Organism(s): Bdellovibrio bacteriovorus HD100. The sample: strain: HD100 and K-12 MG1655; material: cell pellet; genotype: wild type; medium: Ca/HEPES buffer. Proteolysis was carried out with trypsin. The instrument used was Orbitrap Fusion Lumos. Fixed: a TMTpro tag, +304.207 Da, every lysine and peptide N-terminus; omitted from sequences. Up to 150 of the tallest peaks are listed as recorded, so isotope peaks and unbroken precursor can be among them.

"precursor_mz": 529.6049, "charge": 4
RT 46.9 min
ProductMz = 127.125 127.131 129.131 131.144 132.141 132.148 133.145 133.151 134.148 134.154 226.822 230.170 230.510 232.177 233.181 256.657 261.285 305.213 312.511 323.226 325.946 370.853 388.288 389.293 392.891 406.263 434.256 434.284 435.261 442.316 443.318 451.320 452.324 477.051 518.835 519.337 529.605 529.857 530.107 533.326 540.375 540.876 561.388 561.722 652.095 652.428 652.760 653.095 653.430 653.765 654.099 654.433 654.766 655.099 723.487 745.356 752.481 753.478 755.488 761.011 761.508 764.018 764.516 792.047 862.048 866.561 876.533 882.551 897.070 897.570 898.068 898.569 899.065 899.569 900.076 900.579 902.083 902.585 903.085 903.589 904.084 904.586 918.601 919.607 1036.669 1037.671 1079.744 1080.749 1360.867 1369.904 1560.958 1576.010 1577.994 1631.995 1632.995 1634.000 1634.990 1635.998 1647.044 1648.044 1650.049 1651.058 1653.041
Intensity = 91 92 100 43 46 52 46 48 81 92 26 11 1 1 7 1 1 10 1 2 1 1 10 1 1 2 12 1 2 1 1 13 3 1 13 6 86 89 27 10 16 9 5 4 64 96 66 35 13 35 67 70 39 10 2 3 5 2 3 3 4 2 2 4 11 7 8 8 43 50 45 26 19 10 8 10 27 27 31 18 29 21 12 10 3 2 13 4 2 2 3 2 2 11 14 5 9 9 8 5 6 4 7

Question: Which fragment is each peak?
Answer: 129.131 reporter ion | 127.131 reporter ion | 134.154 reporter ion | 127.125 reporter ion | 529.857 prec++++ isotope | 529.605 prec++++ | 134.148 reporter ion | 132.148 reporter ion | 133.151 reporter ion | 132.141 reporter ion | 133.145 reporter ion | 131.144 reporter ion | 530.107 prec++++ 2nd isotope | 540.375 y4++ | 518.835 b4++ | 1079.744 y4 | 451.320 y1 | 434.256 b1 | 305.213 intact tag | 533.326 b2 | 540.876 y4++ isotope | 519.337 b4++ isotope | 561.388 y7+++ | 1080.749 y4 isotope | 561.722 y7+++ isotope | 792.047 y6++ | 1036.669 b4 | 452.324 y1 isotope | 1037.671 b4 isotope | 406.263 a1 | 435.261 b1 isotope | 442.316 y2++

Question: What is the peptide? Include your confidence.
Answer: EVAKPVKK (0.99)